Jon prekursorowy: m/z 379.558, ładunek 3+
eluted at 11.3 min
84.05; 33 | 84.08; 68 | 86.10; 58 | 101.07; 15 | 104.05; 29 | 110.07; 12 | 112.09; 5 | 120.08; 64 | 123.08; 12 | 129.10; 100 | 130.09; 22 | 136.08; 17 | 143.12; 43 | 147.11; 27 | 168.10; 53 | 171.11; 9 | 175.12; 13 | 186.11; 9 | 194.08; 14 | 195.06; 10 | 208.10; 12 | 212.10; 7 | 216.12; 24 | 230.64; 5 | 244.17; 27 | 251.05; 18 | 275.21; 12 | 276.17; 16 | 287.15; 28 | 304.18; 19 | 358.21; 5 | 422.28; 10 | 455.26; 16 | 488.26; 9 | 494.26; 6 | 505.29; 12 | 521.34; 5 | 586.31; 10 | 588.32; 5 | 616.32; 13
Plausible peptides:
#1 FRPSQVFKK [99%]
Elemental formula: C54H85N15O12 | Monoisotopic mass: 1135.6502 Da | Bonds covered: 6 of 8 | Taxon: Nitrospira moscoviensis | Neutral mass: 1135.652 Da
Interpreted peaks: y1-H2O at 129.10 | immonium K-NH3 at 84.08 | immonium F at 120.08 | immonium Q-NH3 at 84.05 | b2-NH3 at 287.15 | y1 at 147.11 | y1-NH3 at 130.09 | b2 at 304.18 | immonium Q at 101.07 | b5 at 616.32 | y2 at 275.21 | y3 at 422.28 | b4 at 488.26 | y4 at 521.34 | immonium R-NH3 at 112.09

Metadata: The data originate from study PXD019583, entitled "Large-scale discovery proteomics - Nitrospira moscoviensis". Taxonomy: Nitrospira moscoviensis. The sample: strain: M-1; genome: NZ_CP011801.1; material: cells; medium: NOB mineral salts medium with nitrite; setting: membrane bioreactor, steady state; extract: membrane protein fraction (DDM solubilised). Digestion was done with trypsin. Which instrument? Q Exactive.